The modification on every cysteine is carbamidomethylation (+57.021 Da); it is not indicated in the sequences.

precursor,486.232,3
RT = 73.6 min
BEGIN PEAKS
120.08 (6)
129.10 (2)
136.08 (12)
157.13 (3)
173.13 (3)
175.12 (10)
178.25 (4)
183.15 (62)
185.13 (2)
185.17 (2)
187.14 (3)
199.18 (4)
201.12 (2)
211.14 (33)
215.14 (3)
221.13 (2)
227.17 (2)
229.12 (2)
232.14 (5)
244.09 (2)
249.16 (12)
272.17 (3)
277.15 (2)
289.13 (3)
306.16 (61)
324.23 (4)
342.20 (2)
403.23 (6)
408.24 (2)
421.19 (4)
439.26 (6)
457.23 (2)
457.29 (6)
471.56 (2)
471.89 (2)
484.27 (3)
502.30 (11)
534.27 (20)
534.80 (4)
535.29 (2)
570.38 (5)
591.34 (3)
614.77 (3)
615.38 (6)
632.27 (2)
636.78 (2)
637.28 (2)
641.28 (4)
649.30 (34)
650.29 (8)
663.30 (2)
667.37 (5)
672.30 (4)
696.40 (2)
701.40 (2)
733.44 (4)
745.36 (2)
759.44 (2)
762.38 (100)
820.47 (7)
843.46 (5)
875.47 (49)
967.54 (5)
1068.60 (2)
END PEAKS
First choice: no reliable match
Precursor neutral mass: 1455.674 Da

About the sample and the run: Taxon: Moorella thermoacetica ATCC 39073. Experimental condition: strain: ATCC 39073. Digestion was done with trypsin. Instrument: Orbitrap Fusion Lumos (fragmentation by HCD).